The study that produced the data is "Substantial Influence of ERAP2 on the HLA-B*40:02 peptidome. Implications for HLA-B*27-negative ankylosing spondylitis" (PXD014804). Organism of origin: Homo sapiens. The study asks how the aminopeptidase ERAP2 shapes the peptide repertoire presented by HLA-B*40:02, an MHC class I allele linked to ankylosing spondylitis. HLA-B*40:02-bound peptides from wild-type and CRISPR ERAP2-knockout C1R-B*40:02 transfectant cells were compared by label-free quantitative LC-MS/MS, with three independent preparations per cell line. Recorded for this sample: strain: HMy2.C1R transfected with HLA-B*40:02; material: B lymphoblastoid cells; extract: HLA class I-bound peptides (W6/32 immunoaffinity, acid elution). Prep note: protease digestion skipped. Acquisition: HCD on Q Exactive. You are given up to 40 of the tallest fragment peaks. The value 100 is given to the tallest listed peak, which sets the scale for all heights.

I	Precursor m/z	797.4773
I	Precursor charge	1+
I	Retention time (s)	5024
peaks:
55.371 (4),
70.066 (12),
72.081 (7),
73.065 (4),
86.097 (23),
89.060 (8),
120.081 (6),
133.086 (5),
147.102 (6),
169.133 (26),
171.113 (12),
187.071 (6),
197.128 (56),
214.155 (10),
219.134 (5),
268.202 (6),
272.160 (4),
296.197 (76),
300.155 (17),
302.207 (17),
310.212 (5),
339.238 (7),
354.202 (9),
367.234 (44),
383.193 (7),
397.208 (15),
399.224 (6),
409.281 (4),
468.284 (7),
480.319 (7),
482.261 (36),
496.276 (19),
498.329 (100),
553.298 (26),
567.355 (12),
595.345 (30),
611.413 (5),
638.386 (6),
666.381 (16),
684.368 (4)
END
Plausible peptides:
#1 GEIPVVAI [confident, 99%]
Mods: none | Molecular formula: C37H64N8O11 | Theoretical neutral mass: 796.4695 Da | Precursor error: +0.7 ppm | Intensity explained: 61% | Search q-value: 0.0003 | Protein's organism: Homo sapiens | Observed mass: 796.470 Da | Order not fixed by the main ion series: G1-E2
Peak assignments:
498.329  y(5)
296.197  internal-PVV
367.234  internal-PVVA
595.345  b(6)
86.097  immonium L/I
496.276  b(5)
302.207  y(3)
300.155  b(3)
666.381  b(7)
397.208  b(4)
70.066  immonium P
72.081  immonium V
468.284  a(5)
187.071  b(2)
638.386  a(7)
310.212  internal-IPV
611.413  y(6)
409.281  internal-IPVV
272.160  a(3)